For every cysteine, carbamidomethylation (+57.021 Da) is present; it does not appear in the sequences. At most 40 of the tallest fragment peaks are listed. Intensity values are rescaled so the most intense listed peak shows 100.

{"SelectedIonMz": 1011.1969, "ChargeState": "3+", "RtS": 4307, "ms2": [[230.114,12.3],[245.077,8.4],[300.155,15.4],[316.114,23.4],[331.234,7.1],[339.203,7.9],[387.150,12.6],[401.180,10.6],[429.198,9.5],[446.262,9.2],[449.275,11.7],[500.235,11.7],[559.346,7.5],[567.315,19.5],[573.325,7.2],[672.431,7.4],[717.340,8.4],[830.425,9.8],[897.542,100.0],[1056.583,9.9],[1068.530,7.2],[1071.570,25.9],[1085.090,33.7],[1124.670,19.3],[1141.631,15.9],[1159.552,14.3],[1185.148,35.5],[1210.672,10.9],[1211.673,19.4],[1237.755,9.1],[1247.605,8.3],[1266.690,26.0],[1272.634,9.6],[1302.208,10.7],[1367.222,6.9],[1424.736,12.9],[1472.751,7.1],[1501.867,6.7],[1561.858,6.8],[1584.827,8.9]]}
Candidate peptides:
  LADEAYSLGGNRPADTYLNIPQLLDIAK (confidence 0.99)
Chemical formula: C135H215N35O44
Share of listed intensity explained: 71%
Backbone bonds with an ion: 16 of 27
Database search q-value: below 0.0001
Protein: Biotin carboxylase (GPY51_15505, A0A6L9JR98)
Residues: 50-77
Protein's organism: Photorhabdus laumondii
Residues the ladder does not order: L1-D3, G10-R12, P13-D15, T16-Y17, N19-I20, P21-Q22, I26-K28
Matched peaks: 897.54: y_8+, 1185.15: y_22++, 1085.09: y_20++, 1266.69: y_23++, 316.11: ADE internal, 567.32: PQLLD internal, 1124.67: y_10+, 1141.63: y_21++, 300.16: b_3+, 387.15: ADEA internal, 500.24: b_5+, 449.28: y_8++, 1302.21: y_24++, 1056.58: y_19++, 429.20: b_4+, 446.26: y_4+, 1237.76: y_11+, 245.08: DE internal, 1247.61: b_12+, 339.20: IPQ internal, 559.35: y_5+, 672.43: y_6+, 331.23: y_3+, 1501.87: y_13+

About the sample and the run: The sample was sourced from Photorhabdus laumondii. Digestion enzyme: trypsin. Acquired on Q Exactive.